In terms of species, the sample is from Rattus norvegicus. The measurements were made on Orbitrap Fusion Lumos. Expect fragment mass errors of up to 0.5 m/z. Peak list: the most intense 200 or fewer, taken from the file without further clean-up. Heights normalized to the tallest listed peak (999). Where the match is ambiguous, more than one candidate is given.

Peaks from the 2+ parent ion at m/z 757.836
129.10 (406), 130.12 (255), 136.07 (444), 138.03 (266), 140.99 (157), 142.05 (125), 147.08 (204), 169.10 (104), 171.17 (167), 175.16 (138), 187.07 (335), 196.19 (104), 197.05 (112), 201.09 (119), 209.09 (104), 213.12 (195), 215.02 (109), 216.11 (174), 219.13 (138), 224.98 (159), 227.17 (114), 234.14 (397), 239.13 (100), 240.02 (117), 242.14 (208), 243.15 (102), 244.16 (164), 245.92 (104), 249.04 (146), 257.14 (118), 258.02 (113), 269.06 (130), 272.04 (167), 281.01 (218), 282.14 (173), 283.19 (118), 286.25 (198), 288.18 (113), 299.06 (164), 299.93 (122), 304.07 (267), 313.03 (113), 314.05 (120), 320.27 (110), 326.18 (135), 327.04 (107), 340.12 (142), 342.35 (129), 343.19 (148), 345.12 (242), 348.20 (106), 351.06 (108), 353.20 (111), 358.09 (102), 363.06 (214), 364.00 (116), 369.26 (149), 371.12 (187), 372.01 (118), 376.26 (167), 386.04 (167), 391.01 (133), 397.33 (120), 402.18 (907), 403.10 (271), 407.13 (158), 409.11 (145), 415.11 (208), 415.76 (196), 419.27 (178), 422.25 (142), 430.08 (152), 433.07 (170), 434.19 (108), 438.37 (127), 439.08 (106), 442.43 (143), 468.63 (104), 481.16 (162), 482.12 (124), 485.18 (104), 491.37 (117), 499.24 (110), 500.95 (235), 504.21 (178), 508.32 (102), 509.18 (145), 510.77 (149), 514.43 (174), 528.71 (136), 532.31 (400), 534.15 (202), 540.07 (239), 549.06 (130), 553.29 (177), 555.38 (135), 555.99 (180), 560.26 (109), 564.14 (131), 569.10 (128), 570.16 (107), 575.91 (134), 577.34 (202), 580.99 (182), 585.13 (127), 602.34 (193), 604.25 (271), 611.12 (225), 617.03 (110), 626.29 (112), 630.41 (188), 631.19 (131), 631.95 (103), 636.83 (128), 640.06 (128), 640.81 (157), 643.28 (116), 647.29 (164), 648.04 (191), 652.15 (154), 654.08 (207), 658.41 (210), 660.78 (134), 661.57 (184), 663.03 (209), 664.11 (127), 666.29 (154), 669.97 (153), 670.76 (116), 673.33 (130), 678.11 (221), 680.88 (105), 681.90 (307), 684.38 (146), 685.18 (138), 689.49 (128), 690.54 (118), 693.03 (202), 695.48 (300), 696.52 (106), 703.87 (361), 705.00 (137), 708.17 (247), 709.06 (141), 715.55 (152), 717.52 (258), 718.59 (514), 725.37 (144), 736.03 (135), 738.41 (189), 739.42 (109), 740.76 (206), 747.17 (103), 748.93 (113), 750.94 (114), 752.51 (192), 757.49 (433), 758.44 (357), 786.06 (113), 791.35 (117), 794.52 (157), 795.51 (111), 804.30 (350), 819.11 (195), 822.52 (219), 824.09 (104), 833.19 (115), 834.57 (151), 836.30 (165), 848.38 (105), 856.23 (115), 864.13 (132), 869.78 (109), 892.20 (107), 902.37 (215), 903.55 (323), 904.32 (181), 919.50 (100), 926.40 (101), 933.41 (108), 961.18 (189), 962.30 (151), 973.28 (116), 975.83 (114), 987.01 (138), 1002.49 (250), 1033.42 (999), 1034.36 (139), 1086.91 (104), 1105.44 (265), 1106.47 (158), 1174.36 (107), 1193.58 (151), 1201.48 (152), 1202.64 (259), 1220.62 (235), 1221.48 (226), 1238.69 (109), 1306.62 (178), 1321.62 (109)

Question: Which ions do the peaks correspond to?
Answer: 129.10 [y1-H2O], 147.08 [y1], 197.05 [b2-H3PO4], 234.14 [y2], 402.18 [y4], 403.10 [y4 M+1], 415.11 [b4-H3PO4], 673.33 [y6], 748.93 [precursor-H2O^2], 804.30 [y7], 903.55 [y8], 1002.49 [y9], 1105.44 [y10], 1106.47 [y10 M+1], 1220.62 [y11], 1221.48 [y11 M+1]

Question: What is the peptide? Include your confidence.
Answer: LT(+79.97)DCVVMRDPASK
Chance of being right: 99%

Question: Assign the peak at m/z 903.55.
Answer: The peak at m/z 903.55 is the ion y8, which here means the last 8 residues (VMRDPASK), charge 1+.

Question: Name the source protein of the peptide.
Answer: Heterogeneous nuclear ribonucleoproteins A2/B1 (Hnrnpa2b1, A7VJC2), residues 47 to 59.